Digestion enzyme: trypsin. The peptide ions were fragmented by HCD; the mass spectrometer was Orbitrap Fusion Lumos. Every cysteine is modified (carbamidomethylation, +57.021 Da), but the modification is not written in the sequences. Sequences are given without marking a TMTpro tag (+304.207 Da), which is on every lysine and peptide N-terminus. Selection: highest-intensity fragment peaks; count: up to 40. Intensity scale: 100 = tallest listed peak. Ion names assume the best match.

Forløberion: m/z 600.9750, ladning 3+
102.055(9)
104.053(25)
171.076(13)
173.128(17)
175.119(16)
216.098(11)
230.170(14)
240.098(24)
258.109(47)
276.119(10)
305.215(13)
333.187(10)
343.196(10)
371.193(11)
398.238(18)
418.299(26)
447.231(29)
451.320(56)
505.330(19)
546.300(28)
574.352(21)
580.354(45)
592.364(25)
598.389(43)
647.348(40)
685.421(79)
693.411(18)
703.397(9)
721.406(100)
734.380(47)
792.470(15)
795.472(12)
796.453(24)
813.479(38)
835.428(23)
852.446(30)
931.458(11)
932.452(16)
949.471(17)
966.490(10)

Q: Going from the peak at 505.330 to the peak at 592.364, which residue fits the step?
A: The separation is 87.034, consistent with serine (S) at residue mass 87.032.

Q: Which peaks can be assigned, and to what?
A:
mz,ion
175.119,y1 +R
333.187,y3 +SA
447.231,y4 +N
546.300,y5 +V
647.348,y6 +T
734.380,y7 +S
835.428,y8 +T
949.471,y9 +N
418.299,b1 +L
505.330,b2 +S
592.364,b3 +S
721.406,b4 +E
852.446,b5 +M
966.490,b6 +N
931.458,y9-H2O
932.452,y9-NH3
574.352,b3-H2O
703.397,b4-H2O
693.411,a4
216.098,int. NT
102.055,E immonium
104.053,M immonium
305.215,tag ion

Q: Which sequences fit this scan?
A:
  LSSEMNTSTVNSAR [0.99]

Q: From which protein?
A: Lamin-B1 (Lmnb1, P14733), residues 278 to 291.